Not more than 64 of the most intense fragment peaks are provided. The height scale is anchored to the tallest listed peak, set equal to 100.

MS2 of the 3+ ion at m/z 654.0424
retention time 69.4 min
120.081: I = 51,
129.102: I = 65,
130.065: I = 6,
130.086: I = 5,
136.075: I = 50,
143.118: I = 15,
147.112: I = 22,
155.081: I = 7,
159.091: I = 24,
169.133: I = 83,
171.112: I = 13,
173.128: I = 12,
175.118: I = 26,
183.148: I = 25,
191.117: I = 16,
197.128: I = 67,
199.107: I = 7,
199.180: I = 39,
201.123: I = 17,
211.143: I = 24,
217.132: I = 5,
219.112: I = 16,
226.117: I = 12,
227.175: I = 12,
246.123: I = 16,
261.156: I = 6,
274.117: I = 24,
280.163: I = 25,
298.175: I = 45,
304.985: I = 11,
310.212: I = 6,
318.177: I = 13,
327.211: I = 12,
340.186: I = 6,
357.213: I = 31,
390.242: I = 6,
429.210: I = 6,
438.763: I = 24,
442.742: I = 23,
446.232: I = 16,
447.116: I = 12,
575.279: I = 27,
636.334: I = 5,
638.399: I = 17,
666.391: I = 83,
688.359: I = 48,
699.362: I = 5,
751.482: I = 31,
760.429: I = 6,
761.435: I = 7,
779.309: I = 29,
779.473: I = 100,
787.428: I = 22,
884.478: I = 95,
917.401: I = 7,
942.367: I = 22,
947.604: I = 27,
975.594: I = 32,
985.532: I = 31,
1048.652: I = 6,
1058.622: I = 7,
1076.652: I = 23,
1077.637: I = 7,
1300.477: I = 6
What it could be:
#1 GLRPLELPVTPVIEQGNK	99%
Mods: none | Formula: C88H150N24O26 | Precursor mass error: -5.1 ppm | Bond coverage: 14 of 17 | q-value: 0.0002 | Protein: Spindlin interactor and repressor of chromatin-binding protein (Spindoc, Q05AH6) | Precursor neutral mass: 1959.105 Da | Residues whose order the peaks leave open: G1-L2, P4-E6
Annotated peaks: 147.112 is y1, 261.156 is y2, 318.177 is y3, 446.232 is y4, 575.279 is y5, 688.359 is y6, 787.428 is y7, 884.478 is y8, 442.742 is y8^2, 985.532 is y9, 171.112 is b2, 327.211 is b3, 666.391 is b6, 779.473 is b7, 390.242 is b7^2, 438.763 is b8^2, 975.594 is b9, 1076.652 is b10, 129.102 is y1-18, 130.086 is y1-17, 429.210 is y4-17, 760.429 is y14-17^2, 1058.622 is b10-18, 143.118 is a2, 638.399 is a6, 751.482 is a7, 947.604 is a9, 1048.652 is a10, 169.133 is PV-28 internal, 173.128 is VT-28 internal, 183.148 is PL-28 internal, 197.128 is PV internal, 199.107 is TP internal, 201.123 is VT internal, 211.143 is PL internal, 280.163 is PVT-18 internal, 298.175 is PVT internal, 310.212 is LPV internal, 340.186 is PLE internal

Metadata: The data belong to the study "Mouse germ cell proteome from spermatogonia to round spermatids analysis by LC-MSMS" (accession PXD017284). The sample was sourced from Mus musculus. Recorded for this sample: material: male germ cells; fraction: fraction 4. Proteolysis: trypsin. The instrument in this experiment was Q Exactive HF; ions were fragmented by HCD.